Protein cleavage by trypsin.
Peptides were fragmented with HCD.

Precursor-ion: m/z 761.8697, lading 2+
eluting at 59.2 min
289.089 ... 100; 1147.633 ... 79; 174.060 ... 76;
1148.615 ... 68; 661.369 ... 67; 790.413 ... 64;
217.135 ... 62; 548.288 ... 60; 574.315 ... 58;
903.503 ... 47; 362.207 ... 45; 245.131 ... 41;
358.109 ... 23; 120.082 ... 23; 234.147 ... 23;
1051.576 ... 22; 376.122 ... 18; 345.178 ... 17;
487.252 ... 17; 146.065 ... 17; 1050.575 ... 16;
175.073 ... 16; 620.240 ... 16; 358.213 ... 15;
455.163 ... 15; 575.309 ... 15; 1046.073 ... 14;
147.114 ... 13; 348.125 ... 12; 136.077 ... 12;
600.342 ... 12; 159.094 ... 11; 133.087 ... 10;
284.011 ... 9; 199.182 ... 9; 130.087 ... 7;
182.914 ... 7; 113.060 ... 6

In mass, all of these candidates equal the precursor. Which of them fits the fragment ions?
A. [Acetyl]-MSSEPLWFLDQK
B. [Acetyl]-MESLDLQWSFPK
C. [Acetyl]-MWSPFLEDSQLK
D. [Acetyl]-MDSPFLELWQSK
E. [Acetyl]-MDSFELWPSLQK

Selected: D, [Acetyl]-MDSPFLELWQSK.

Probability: 99%
Fragment assignments: 147.11 y1, 234.15 y2, 362.21 y3, 548.29 y4, 661.37 y5, 790.41 y6, 903.50 y7, 1050.58 y8, 1147.63 y9, 574.32 y9²⁺, 174.06 b1, 289.09 b2, 376.12 b3, 620.24 b5, 130.09 y1-NH3, 345.18 y3-NH3, 358.11 b3-H2O, 455.16 b4-H2O, 146.07 a1, 348.13 a3, 217.14 PF-CO internal, 245.13 PF internal, 358.21 PFL internal, 600.34 PFLEL internal, 120.08 F immonium, 159.09 W immonium